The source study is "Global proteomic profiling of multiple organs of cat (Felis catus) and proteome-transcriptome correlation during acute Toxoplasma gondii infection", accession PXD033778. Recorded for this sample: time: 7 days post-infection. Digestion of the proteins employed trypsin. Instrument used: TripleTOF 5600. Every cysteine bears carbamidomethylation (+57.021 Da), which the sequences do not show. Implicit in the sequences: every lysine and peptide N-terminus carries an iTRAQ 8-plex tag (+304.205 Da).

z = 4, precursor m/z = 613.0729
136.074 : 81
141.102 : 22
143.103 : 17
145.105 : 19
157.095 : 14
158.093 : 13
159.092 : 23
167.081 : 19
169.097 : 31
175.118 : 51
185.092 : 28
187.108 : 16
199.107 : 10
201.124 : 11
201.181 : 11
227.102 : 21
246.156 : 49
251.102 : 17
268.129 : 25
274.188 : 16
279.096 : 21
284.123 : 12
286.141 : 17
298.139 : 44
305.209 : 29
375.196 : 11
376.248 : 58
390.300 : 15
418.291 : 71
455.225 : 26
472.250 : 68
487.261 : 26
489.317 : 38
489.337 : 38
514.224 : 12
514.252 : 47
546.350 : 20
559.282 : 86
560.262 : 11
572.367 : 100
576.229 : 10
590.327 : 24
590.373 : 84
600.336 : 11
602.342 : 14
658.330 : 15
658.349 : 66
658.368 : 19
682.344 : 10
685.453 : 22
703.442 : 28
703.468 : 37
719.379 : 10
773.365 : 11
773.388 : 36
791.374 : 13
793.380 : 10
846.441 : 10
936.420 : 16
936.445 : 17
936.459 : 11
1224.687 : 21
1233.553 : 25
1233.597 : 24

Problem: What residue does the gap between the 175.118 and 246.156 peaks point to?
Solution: Here the gap is 71.038, a match for alanine (A) with its residue mass of 71.037.

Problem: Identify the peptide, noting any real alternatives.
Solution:
* LATLPSTLDPAEYDVSPEAR, confident, 99%

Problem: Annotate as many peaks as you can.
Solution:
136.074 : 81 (immonium Y)
141.102 : 22 (int PA-CO)
143.103 : 17 (unknown)
145.105 : 19 (unknown)
157.095 : 14 (int PS-CO)
158.093 : 13 (y(1)-NH3+)
159.092 : 23 (unknown)
167.081 : 19 (int PS-H2O)
169.097 : 31 (int PA)
175.118 : 51 (y(1)+)
185.092 : 28 (int PS)
187.108 : 16 (int VS)
199.107 : 10 (int PE-CO)
201.124 : 11 (unknown)
201.181 : 11 (unknown)
227.102 : 21 (int PE)
246.156 : 49 (y(2)+)
251.102 : 17 (int YD-CO)
268.129 : 25 (int PST-H2O)
274.188 : 16 (unknown)
279.096 : 21 (int YD)
284.123 : 12 (int DPA)
286.141 : 17 (int PST)
298.139 : 44 (int PAE)
305.209 : 29 (intact tag)
375.196 : 11 (y(3)+)
376.248 : 58 (unknown)
390.300 : 15 (a(1)+)
418.291 : 71 (b(1)+)
455.225 : 26 (y(4)-NH3+)
472.250 : 68 (y(4)+)
487.261 : 26 (unknown)
489.317 : 38 (unknown)
489.337 : 38 (b(2)+)
514.224 : 12 (unknown)
514.252 : 47 (int PSTLD)
546.350 : 20 (unknown)
559.282 : 86 (y(5)+)
560.262 : 11 (y(10)-NH3++)
572.367 : 100 (b(3)-H2O+)
576.229 : 10 (int PAEYD)
590.327 : 24 (unknown)
590.373 : 84 (b(3)+)
600.336 : 11 (unknown)
602.342 : 14 (unknown)
658.330 : 15 (unknown)
658.349 : 66 (y(6)+)
658.368 : 19 (unknown)
682.344 : 10 (unknown)
685.453 : 22 (b(4)-H2O+)
703.442 : 28 (unknown)
703.468 : 37 (b(4)+)
719.379 : 10 (unknown)
773.365 : 11 (y(14)-NH3++)
773.388 : 36 (y(7)+)
791.374 : 13 (unknown)
793.380 : 10 (unknown)
846.441 : 10 (unknown)
936.420 : 16 (unknown)
936.445 : 17 (y(8)+)
936.459 : 11 (unknown)
1224.687 : 21 (unknown)
1233.553 : 25 (y(11)+)
1233.597 : 24 (unknown)